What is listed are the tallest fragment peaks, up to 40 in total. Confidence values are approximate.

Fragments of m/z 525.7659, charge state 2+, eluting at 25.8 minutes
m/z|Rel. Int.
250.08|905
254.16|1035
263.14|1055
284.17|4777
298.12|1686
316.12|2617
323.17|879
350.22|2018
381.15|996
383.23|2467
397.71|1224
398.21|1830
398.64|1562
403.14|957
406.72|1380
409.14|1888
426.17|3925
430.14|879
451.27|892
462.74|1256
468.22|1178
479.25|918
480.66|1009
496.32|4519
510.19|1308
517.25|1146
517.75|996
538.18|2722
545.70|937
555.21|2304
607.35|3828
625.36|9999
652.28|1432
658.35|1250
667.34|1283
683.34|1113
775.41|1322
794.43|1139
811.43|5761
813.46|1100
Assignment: (-17.03)-QQWEIVHK
Match confidence: secure
Other possibilities: -
Modifications: cyclisation to pyroglutamate on the N-terminus
Elemental formula: C49H71N13O13
Error: -11.6 ppm
Matched intensity: 56%
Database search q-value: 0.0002
Residues whose order the peaks leave open: Q1-Q2, H7-K8
Peak assignments: y5+ = 625.36, y6+ = 811.43, y2+ = 284.17, y4+ = 496.32, b3+ = 426.17, y5-H2O+ = 607.35, b4-NH3+ = 538.18, y3+ = 383.23, b4+ = 555.21, b3-NH3+ = 409.14, y6-NH3++ = 397.71, p-NH3++ = 517.25

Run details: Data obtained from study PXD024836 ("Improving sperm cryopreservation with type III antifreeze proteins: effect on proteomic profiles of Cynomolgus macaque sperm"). Sample details: organism: Macaca fascicularis; material: sperm. Protease used: trypsin. The mass spectrometer used for acquisition was timsTOF Pro.